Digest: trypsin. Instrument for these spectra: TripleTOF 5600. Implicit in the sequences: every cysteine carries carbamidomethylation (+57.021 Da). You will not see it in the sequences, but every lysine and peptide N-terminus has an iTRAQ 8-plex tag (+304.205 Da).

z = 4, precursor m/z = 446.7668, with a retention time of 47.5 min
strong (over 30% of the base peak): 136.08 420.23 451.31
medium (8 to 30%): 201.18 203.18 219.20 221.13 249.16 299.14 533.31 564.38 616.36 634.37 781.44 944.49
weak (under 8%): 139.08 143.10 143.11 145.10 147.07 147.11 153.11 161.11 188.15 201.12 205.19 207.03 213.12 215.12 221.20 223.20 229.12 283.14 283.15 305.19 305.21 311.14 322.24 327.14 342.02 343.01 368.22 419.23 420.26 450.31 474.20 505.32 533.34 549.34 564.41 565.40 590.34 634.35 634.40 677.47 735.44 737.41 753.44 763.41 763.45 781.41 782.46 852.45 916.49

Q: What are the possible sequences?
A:
1. DLTFYYLIK - 0.99

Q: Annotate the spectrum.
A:
mz,ion
136.08,Y immonium
305.21,whole tag
311.14,FY internal
420.23,b1
451.31,y1
474.20,FYY internal
505.32,a2
533.31,b2
564.41,y2
616.36,b3-H2O
634.37,b3
677.47,y3
763.41,b4-H2O
781.44,b4
944.49,b5

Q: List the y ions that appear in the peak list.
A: y1, y2 and y3.